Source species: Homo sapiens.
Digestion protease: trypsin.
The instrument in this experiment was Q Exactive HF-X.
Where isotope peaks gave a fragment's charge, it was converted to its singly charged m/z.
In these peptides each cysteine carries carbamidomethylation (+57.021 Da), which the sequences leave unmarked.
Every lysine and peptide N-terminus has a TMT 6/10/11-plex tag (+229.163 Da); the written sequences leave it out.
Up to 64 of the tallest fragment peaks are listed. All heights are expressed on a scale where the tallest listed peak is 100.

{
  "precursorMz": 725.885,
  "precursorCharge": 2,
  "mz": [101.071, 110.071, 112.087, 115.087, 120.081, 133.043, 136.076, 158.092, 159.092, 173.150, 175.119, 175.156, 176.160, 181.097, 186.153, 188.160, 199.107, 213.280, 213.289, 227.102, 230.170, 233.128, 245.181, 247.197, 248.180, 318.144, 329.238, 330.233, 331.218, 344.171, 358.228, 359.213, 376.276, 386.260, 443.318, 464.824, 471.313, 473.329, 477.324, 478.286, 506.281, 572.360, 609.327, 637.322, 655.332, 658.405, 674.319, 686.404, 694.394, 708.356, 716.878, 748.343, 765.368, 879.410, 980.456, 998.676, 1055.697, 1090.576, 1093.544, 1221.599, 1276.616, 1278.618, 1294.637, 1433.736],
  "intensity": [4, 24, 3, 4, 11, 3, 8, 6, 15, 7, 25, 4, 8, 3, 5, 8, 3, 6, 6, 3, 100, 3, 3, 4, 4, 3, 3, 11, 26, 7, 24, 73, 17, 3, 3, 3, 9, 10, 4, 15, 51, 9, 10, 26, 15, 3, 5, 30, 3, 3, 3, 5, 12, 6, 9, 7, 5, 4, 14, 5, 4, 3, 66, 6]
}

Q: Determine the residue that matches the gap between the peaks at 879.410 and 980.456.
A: Measured gap 101.046 versus residue mass 101.048: a match to threonine (T).

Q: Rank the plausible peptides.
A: QLTNPYGSWR (confident, 99%)

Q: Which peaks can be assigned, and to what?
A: 101.071 (imm. Q) | 112.087 (imm. R-17) | 136.076 (imm. Y) | 158.092 (y1-17) | 159.092 (imm. W) | 175.119 (y1) | 230.170 (tag ion) | 318.144 (internal-PYG) | 330.233 (a1) | 344.171 (y2-17) | 358.228 (b1) | 443.318 (a2) | 471.313 (b2) | 572.360 (b3) | 658.405 (a4) | 686.404 (b4) | 716.878 (precursor-18^2+) | 748.343 (y6-17) | 765.368 (y6) | 879.410 (y7) | 980.456 (y8) | 1090.576 (b8) | 1093.544 (y9)

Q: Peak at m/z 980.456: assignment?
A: m/z 980.456 represents y8, namely the last 8 residues (TNPYGSWR), charge 1+.

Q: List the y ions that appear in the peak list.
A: y1, y6, y7, y8 and y9.